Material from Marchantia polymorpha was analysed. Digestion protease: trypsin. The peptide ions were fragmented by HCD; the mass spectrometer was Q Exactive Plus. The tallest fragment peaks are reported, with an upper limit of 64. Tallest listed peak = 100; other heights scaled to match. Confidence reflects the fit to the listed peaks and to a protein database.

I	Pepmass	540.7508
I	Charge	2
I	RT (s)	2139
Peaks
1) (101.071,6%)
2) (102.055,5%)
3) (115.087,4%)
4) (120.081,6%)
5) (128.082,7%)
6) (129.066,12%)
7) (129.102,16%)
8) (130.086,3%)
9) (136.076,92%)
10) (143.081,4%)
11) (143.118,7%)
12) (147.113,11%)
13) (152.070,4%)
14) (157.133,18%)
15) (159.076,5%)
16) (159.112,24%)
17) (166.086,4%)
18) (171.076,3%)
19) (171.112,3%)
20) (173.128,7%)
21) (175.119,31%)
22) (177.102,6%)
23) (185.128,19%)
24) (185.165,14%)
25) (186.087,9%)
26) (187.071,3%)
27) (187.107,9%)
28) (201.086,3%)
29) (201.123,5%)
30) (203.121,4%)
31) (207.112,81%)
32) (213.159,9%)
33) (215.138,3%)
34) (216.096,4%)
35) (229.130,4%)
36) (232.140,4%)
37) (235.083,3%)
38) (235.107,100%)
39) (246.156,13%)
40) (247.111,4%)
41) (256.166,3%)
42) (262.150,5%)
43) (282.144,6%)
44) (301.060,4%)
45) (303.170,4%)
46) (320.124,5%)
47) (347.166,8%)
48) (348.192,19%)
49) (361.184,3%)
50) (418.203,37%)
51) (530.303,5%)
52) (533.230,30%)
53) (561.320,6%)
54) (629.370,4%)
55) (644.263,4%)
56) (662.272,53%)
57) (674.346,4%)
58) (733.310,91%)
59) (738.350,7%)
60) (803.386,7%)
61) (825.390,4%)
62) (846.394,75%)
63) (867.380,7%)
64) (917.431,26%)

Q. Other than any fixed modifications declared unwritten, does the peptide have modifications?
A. Negative.

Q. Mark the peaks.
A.
- 175.119: y1
- 347.166: y3
- 418.203: y4
- 533.230: y5
- 662.272: y6
- 733.310: y7
- 846.394: y8
- 917.431: y9
- 235.107: b2
- 348.192: b3
- 644.263: y6-H2O
- 207.112: a2
- 101.071: AG-CO internal
- 129.066: AG internal
- 157.133: AL-CO internal
- 159.076: DA-CO internal
- 185.128: AL internal
- 187.071: DA internal
- 201.086: AE internal
- 256.166: ALA internal
- 102.055: imm. E
- 136.076: imm. Y

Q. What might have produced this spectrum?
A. YALAEDAGDR
Confidence: 0.99
Competing matches: none close

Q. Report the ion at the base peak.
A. mz=235.107; ion=b2; description=the first 2 residues (YA), charge 1+